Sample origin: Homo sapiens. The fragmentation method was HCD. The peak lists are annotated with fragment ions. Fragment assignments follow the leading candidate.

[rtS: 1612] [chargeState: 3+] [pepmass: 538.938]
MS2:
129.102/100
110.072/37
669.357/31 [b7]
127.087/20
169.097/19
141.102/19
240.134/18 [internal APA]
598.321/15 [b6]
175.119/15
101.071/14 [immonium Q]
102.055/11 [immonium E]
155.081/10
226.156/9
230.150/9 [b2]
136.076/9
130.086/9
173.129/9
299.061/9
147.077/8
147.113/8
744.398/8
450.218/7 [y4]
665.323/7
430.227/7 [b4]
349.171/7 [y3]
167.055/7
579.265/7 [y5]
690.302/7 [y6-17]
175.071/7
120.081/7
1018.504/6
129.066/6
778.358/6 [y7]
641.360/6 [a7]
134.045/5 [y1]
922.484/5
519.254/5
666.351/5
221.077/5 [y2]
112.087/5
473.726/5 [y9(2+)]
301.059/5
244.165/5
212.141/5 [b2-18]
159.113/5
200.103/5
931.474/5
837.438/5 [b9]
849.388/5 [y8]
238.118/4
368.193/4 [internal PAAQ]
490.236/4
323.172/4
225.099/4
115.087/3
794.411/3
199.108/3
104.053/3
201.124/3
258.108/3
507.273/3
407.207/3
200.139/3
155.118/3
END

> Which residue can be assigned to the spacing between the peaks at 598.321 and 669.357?
The spacing of 71.036 matches alanine (A), whose residue mass is 71.037.

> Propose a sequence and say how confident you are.
KTEAPAAPAAQETKSD (confidence 99%)